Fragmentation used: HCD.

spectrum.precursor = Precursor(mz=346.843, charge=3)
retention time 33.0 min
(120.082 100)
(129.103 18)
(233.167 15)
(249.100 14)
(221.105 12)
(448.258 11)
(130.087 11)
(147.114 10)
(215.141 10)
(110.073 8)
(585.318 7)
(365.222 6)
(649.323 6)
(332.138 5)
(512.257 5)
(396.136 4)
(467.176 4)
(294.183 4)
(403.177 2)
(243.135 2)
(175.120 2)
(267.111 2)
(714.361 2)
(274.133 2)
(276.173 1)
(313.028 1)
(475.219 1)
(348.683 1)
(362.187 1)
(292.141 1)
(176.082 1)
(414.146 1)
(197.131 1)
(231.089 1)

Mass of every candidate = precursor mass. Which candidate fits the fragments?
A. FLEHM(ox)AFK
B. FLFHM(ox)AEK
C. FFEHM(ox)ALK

Option A.

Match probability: 99%
Assignments:
imm. H 110.073
imm. F 120.082
y1-H2O 129.103
y1-NH3 130.087
y1 147.114
int. LE-CO 215.141
a2 233.167
int. LE 243.135
int. EH-H2O 249.100
int. EH 267.111
y2-H2O 276.173
y2 294.183
y3 365.222
int. EHM(ox)-H2O 396.136
int. EHM(ox) 414.146
y4-CH4SO 448.258
y4 512.257
y5-CH4SO 585.318
y5 649.323
y6-CH4SO 714.361